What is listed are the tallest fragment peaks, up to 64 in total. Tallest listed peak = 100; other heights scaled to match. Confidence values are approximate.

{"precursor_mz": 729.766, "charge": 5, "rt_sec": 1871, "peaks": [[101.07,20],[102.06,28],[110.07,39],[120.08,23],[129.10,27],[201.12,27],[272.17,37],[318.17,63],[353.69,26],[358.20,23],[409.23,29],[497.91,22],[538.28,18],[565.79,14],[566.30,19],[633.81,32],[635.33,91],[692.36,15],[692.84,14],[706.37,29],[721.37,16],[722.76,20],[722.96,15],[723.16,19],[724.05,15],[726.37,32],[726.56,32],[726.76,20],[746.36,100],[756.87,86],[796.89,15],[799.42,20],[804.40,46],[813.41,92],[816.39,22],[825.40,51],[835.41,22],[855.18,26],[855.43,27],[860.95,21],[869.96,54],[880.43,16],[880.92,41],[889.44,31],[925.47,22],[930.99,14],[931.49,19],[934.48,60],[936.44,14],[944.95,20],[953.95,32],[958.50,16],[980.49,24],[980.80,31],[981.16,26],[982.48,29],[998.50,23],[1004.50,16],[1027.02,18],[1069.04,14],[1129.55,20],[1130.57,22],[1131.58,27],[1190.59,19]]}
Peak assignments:
m/z 101.07: Imm-Q
m/z 102.06: a1
m/z 110.07: Imm-H
m/z 120.08: Imm-F
m/z 201.12: a2
m/z 272.17: y2
m/z 318.17: y5^2
m/z 353.69: y6^2
m/z 409.23: y3
m/z 497.91: y12^3
m/z 538.28: y4
m/z 633.81: y10^2
m/z 635.33: y5
m/z 692.84: b12^2
m/z 706.37: y6
m/z 746.36: y12^2
m/z 756.87: b13^2
m/z 796.89: y13^2
m/z 804.40: b14-H2O^2
m/z 813.41: b14^2
m/z 816.39: y14-H2O^2
m/z 825.40: y14^2
m/z 835.41: y7
m/z 860.95: b15-H2O^2
m/z 869.96: b15^2
m/z 880.43: y15-H2O^2
m/z 880.92: y15-NH3^2
m/z 889.44: y15^2
m/z 925.47: b16-H2O^2
m/z 934.48: b16^2
m/z 944.95: y16-H2O^2
m/z 953.95: y16^2
m/z 980.49: b25^3
m/z 982.48: y8
m/z 998.50: b17^2
m/z 1027.02: b18^2
m/z 1069.04: b19-NH3^2
m/z 1129.55: y9
m/z 1190.59: b10
Possible peptides:
1) EVADRIIFMDHGQILEQGTPQHFFEAPEHPR (0.99)
Mods: none | Theoretical neutral mass: 3643.7630 Da | Share of listed intensity explained: 72% | Bond coverage: 18 of 30 | From protein: Amino acid ABC transporter, ATP-binding protein (DVU_1236, Q72CP7) | Species: Nitratidesulfovibrio vulgaris | Observed mass: 3643.794 Da | Residues the ladder does not order: E1-D10, H11-G12, P20-Q21, P30-R31

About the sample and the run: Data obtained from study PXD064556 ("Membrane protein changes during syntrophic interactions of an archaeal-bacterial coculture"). Species listed for the study: Nitratidesulfovibrio vulgaris str. Hildenborough and Methanococcus maripaludis S2. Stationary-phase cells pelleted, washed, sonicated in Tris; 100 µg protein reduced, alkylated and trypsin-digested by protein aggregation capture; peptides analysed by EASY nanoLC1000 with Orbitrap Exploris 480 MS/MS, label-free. The sample: material: whole cells; medium: CCMA medium, anaerobic, 37 °C; time: stationary phase. Peptides were produced with trypsin as the protease. Mass spectrometer Orbitrap Exploris 480, fragmentation HCD.